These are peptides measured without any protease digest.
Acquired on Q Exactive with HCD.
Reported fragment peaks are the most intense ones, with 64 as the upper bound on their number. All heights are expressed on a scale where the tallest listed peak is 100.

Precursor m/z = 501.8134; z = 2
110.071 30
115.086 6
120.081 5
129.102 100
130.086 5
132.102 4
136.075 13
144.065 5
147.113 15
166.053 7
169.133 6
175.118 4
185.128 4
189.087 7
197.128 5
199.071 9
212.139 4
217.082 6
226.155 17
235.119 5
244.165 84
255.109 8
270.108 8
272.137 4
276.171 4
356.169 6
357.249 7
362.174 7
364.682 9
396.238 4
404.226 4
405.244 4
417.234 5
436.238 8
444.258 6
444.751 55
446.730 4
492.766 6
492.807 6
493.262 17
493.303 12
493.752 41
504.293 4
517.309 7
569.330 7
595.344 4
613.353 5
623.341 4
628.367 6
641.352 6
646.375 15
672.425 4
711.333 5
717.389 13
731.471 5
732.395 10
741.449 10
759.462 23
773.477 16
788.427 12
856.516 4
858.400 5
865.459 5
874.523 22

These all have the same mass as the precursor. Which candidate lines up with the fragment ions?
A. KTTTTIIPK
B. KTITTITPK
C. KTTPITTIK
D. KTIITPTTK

It is A, KTTTTIIPK.

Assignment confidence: 99%
Peak annotations: y1-H2O at 129.102, y1-NH3 at 130.086, y1 at 147.113, b2-H2O at 212.139, y2-H2O at 226.155, y2 at 244.165, y3 at 357.249, internal TTTI at 417.234, p-H2O^2 at 492.807, p-NH3^2 at 493.303, b6-H2O at 628.367, b6 at 646.375, y6 at 672.425, b7-H2O at 741.449, b7 at 759.462, y7 at 773.477, b8 at 856.516, y8 at 874.523